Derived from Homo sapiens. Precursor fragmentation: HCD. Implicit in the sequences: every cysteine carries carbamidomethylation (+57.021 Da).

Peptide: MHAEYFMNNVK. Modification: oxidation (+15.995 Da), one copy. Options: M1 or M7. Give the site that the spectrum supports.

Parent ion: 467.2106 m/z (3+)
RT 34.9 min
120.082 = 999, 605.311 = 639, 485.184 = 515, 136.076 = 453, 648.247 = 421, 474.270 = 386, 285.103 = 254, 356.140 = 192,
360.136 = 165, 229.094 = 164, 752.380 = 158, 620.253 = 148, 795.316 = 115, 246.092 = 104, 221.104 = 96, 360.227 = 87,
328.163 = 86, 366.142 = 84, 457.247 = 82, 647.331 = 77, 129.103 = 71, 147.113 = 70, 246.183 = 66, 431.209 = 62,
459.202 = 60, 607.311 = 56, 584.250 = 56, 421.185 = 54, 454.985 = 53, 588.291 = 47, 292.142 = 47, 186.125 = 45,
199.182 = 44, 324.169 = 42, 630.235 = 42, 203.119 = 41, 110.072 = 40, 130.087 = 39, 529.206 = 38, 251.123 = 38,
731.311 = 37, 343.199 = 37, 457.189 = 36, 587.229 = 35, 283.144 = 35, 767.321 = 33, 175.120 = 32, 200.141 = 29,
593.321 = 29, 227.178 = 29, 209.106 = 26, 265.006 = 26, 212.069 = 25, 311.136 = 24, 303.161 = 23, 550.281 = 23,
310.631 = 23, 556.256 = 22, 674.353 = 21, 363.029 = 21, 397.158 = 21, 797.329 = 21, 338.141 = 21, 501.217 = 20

When tested against b4 at 485.184, y5 at 605.311 and b5 at 648.247, the placement at M1 holds and the placement at M7 does not. Localized to M1: M(+15.99)HAEYFMNNVK.

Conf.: 99%
Peaks accounted for: 120.082 -> imm. F, 605.311 -> y5, 485.184 -> b4, 136.076 -> imm. Y, 648.247 -> b5, 474.270 -> y4, 285.103 -> b2, 356.140 -> b3, 360.136 -> internal-MNN, 229.094 -> internal-NN, 752.380 -> y6, 620.253 -> a5, 795.316 -> b6, 246.092 -> internal-MN, 221.104 -> b2-64, 360.227 -> y3, 328.163 -> internal-NNV, 457.247 -> y4-17, 129.103 -> y1-18, 147.113 -> y1, 246.183 -> y2, 459.202 -> internal-MNNV, 584.250 -> b5-64, 421.185 -> b4-64, 292.142 -> b3-64, 630.235 -> b5-18, 110.072 -> imm. H, 130.087 -> y1-17, 343.199 -> y3-17, 457.189 -> a4, 767.321 -> a6, 209.106 -> internal-HA, 303.161 -> y5^2+